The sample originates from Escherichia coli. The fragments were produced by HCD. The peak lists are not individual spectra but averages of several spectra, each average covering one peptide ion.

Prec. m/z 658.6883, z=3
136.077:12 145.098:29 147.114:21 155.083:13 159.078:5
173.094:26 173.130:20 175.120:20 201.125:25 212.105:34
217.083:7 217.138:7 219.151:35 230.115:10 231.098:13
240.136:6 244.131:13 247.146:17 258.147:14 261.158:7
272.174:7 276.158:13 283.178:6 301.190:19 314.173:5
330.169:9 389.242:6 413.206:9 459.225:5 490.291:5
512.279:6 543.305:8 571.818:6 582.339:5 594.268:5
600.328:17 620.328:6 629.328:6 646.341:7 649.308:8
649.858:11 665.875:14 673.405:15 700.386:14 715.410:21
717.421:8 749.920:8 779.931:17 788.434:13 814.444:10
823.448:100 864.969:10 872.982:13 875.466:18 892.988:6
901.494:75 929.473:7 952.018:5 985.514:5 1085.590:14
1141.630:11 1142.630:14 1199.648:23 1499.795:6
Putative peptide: ATGVSEVTIRQDLNTLEK, high
Modified residues: none; Elemental formula: C83H144N24O31
Fragment annotation:
* 145.098 = a2
* 147.114 = y1
* 155.083 = b2-H2O
* 159.078 = internal-TG
* 173.094 = b2
* 173.130 = internal-VT-CO
* 201.125 = internal-VT
* 212.105 = b3-H2O
* 217.083 = internal-SE
* 230.115 = b3
* 244.131 = internal-GVS
* 258.147 = y2-H2O
* 276.158 = y2
* 330.169 = internal-EVT
* 389.242 = y3
* 490.291 = y4
* 571.818 = b11(2+)
* 620.328 = b12-H2O(2+)
* 629.328 = b12(2+)
* 665.875 = y11(2+)
* 700.386 = y6-NH3
* 715.410 = y12(2+)
* 717.421 = y6
* 779.931 = y13(2+)
* 814.444 = y7-H2O
* 823.448 = y14(2+)
* 872.982 = y15(2+)
* 892.988 = y16-NH3(2+)
* 901.494 = y16(2+)
* 952.018 = y17(2+)
* 1142.630 = b11